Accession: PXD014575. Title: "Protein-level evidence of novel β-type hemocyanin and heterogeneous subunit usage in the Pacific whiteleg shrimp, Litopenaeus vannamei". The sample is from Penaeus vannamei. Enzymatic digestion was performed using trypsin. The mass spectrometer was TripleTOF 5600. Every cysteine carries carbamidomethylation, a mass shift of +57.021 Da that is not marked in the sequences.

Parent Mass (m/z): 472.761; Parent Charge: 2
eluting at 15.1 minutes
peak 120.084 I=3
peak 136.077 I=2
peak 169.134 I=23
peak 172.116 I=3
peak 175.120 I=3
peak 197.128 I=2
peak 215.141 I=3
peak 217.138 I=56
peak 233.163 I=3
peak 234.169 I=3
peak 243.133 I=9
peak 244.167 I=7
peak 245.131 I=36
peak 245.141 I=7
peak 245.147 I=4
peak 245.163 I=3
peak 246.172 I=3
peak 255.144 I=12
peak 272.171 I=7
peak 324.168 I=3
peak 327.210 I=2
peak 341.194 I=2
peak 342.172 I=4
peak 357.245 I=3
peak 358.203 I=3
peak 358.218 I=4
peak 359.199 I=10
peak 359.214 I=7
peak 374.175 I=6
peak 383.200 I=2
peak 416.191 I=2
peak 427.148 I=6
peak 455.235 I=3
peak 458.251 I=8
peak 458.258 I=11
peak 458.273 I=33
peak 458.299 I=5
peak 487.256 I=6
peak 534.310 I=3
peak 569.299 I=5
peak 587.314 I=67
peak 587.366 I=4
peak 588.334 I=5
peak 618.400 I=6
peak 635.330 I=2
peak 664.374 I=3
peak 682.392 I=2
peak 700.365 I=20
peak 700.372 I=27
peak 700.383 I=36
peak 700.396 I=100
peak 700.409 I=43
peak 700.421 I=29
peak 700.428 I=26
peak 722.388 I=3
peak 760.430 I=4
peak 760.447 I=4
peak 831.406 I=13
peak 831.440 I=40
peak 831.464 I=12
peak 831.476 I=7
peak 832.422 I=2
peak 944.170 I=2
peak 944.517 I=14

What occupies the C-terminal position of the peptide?
Arginine, i.e. R.

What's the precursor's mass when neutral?
(m/z − 1.00728) × 2 = 943.507 Da.

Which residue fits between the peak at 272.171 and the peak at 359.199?
The gap is 87.028, which matches serine (S), residue mass 87.032.

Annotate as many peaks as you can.
y1 = 175.120, y2 = 272.171, y3 = 359.199, y4 = 458.273, y5 = 587.314, y6 = 700.396, y7 = 831.440, b2 = 245.131, b3 = 358.218, b4 = 487.256, y2-NH3 = 255.144, y3-H2O = 341.194, y3-NH3 = 342.172, y5-H2O = 569.299, y6-H2O = 682.392, a2 = 217.138, parent = 944.517, internal-LE = 243.133, internal-MLE = 374.175

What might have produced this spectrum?
IMLEVSPR
How sure: 90%

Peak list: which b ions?
b2, b3 and b4.

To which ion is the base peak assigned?
mz=700.396; ion=y6; description=the last 6 residues (LEVSPR), charge 1+

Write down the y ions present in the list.
y1, y2, y3, y4, y5, y6 and y7.

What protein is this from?
Beta-1,3-glucan-binding protein (P81182), residues 527 to 534.